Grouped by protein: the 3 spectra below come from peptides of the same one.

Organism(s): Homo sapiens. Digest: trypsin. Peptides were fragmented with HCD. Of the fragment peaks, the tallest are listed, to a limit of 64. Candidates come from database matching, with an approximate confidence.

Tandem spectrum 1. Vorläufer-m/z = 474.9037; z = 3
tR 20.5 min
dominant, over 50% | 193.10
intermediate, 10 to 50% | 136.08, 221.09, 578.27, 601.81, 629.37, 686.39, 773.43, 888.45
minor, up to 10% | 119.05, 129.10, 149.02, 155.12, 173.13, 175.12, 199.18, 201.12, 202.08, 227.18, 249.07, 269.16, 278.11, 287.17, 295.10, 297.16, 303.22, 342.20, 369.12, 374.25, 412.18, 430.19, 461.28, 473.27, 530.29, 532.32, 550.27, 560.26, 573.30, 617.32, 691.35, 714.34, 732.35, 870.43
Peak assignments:
y1 +R: 175.12
y2 +K: 303.22
y3 +A: 374.25
y4 +S: 461.28
y5 +A: 532.32
y6 +P: 629.37
y7 +G: 686.39
y8 +S: 773.43
y9 +D: 888.45
y12^2+ +GSI: 573.30
y13^2+ +G: 601.81
b2 +GY: 221.09
b3 +G: 278.11
a2: 193.10
internal-SI-CO: 173.13
internal-SI: 201.12
internal-GGS: 202.08
internal-SAK-H2O: 269.16
internal-SAK: 287.17
imm. Y: 136.08
Candidate: GYGGSIDSGPASAKR
Estimated confidence: 99%

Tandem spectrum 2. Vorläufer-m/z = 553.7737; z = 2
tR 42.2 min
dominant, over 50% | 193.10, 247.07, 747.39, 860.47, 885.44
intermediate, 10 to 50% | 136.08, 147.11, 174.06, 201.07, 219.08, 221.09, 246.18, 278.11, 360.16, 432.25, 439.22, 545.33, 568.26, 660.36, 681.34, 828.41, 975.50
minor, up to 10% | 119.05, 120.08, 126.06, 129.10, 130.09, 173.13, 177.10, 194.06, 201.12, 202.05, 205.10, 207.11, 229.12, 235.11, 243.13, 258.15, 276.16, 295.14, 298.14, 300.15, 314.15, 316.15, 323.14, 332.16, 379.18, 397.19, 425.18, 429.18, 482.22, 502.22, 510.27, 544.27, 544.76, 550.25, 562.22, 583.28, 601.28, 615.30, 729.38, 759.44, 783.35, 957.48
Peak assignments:
y1 +K: 147.11
y2 +V: 246.18
y4 +GE: 432.25
y5 +I: 545.33
y6 +D: 660.36
y7 +S: 747.39
y8 +I: 860.47
y9 +N(+0.98): 975.50
b2 +MN(+0.98): 247.07
b3 +I: 360.16
b5 +SD: 562.22
y1-H2O: 129.10
y1-NH3: 130.09
y7-H2O: 729.38
y9-H2O: 957.48
b4-H2O: 429.18
a2: 219.08
a3: 332.16
internal-IS-CO: 173.13
internal-IS: 201.12
internal-N(+0.98)I: 229.12
internal-N(+0.98)IS-H2O: 298.14
internal-IGE: 300.15
internal-N(+0.98)IS: 316.15
Candidate: MN(+0.98)ISDIGEVK
Estimated confidence: 99%

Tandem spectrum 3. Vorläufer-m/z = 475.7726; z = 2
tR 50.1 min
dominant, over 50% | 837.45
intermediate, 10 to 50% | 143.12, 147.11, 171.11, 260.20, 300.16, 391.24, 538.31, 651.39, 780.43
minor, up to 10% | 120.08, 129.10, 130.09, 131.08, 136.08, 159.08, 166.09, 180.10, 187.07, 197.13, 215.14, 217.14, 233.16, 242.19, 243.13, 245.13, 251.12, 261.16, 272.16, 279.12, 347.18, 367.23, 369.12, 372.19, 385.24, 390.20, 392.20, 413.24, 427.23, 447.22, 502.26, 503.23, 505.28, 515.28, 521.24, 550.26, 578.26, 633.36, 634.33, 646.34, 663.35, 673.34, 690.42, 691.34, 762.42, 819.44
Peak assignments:
y1 +K: 147.11
y2 +L: 260.20
y3 +M: 391.24
y4 +F: 538.31
y5 +I: 651.39
y6 +E: 780.43
y7 +G: 837.45
b2 +LG: 171.11
b3 +E: 300.16
b4 +I: 413.24
b6 +FM: 691.34
y1-H2O: 129.10
y1-NH3: 130.09
y2-H2O: 242.19
y6-H2O: 762.42
y7-H2O: 819.44
b6-H2O: 673.34
a2: 143.12
a3: 272.16
a4: 385.24
a6: 663.35
internal-GE-CO: 159.08
internal-GE: 187.07
internal-EI-CO: 215.14
internal-ML-CO: 217.14
internal-IF-CO: 233.16
internal-EI: 243.13
internal-ML: 245.13
internal-FM-CO: 251.12
internal-IF: 261.16
internal-FM: 279.12
internal-EIF-H2O: 372.19
internal-EIF: 390.20
internal-IFM: 392.20
internal-GEIF: 447.22
internal-IFML: 505.28
internal-EIFM: 521.24
imm. F: 120.08
Candidate: LGEIFMLK
Estimated confidence: 99%

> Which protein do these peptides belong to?
Disintegrin and metalloproteinase domain-containing protein 21 (ADAM21, Q9UKJ8).

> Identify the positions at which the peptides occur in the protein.
LGEIFMLK (400-407), MNISDIGEVK (599-608), GYGGSIDSGPASAKR (666-680).

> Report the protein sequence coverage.
That is 33 of 722 residues, so 5%.